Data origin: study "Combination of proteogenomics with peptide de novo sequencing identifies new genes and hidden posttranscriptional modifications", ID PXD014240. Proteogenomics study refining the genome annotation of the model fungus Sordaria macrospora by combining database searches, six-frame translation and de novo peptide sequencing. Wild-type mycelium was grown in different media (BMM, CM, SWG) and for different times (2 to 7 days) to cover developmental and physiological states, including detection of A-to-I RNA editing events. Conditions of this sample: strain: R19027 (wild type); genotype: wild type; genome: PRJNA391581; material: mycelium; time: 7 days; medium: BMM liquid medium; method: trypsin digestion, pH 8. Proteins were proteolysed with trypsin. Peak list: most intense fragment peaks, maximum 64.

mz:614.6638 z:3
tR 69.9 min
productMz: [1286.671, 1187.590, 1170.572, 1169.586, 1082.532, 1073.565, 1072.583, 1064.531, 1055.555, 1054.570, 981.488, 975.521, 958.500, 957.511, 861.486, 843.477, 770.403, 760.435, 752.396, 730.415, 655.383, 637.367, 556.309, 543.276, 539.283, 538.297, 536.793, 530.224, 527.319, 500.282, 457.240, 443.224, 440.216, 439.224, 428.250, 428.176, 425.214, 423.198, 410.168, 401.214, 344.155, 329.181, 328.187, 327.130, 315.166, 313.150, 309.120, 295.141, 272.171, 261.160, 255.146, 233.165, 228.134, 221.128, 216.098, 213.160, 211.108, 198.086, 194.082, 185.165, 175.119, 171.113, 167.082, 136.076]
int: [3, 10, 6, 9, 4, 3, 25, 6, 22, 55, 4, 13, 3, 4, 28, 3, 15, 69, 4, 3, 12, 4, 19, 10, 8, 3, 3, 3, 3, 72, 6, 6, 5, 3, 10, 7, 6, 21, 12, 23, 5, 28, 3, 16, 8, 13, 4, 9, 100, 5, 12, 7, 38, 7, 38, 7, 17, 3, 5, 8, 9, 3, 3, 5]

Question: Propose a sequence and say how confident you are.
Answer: VQSQLVDPNTFLVEPR 99%

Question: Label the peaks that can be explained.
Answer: 175.119 = y1+ | 185.165 = int(LV-CO) | 198.086 = int(QS-H2O) | 211.108 = b2-NH3+ | 213.160 = int(LV) | 216.098 = int(QS) | 228.134 = b2+ | 233.165 = int(FL-CO) | 255.146 = y2-NH3+ | 261.160 = int(FL) | 272.171 = y2+ | 295.141 = int(PNT-H2O) | 313.150 = int(PNT) | 315.166 = b3+ | 327.130 = int(DPN) | 328.187 = int(LVD) | 329.181 = int(SQL) | 344.155 = int(QSQ) | 401.214 = y3+ | 425.214 = b4-H2O+ | 428.176 = int(DPNT) | 428.250 = int(SQLV) | 443.224 = b4+ | 457.240 = int(QSQL) | 500.282 = y4+ | 536.793 = y9++ | 538.297 = b5-H2O+ | 539.283 = b5-NH3+ | 556.309 = b5+ | 637.367 = b6-H2O+ | 655.383 = b6+ | 752.396 = b7-H2O+ | 760.435 = y6+ | 770.403 = b7+ | 843.477 = y7-H2O+ | 861.486 = y7+ | 957.511 = y8-H2O+ | 958.500 = y8-NH3+ | 975.521 = y8+ | 1054.570 = y9-H2O+ | 1055.555 = y9-NH3+ | 1064.531 = b10-H2O+ | 1072.583 = y9+ | 1169.586 = y10-H2O+ | 1170.572 = y10-NH3+ | 1286.671 = y11+

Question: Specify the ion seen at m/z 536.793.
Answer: The ion y9++ gives the peak at m/z 536.793; it corresponds to the last 9 residues (PNTFLVEPR), charge 2+.

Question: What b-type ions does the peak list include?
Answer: b2, b3, b4, b5, b6 and b7.

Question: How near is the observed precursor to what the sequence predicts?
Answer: The calculated m/z is 614.6634, so the error is +0.7 ppm.